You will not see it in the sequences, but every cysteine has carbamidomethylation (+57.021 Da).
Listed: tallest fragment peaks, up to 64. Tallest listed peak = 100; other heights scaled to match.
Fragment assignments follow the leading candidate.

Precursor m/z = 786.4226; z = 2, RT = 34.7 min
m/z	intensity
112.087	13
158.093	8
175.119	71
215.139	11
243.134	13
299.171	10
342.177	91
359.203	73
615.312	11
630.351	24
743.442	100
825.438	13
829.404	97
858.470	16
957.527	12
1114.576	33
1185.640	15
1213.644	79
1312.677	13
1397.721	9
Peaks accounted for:
y1 +R	175.119
y3 +PS	359.203
y6 +TAV	630.351
y7 +I	743.442
y8 +D	858.470
y9 +V	957.527
b2 +LE	243.134
b5 +SER	615.312
b7 +VD	829.404
b10 +ITA	1114.576
b11 +V	1213.644
b13 +PS	1397.721
y1-NH3	158.093
y3-NH3	342.177
y12-NH3	1312.677
a2	215.139
a11	1185.640
immonium R-NH3	112.087
Interpretation: LESERVDITAVPSR
Probability: 99%
Modified residues: none
Bonds covered: 8 of 13
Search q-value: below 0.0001
Order not fixed by the main ion series: L1-E2, S3-R5, T9-A10, P12-S13

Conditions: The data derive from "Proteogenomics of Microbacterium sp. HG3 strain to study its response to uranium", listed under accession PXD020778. Sample from Microbacterium sp. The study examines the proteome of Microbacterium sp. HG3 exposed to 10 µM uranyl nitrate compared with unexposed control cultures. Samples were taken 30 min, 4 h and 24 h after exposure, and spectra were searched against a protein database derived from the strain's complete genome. Sample details: strain: HG3. The proteins were cleaved with trypsin. Acquisition was done on Q Exactive HF.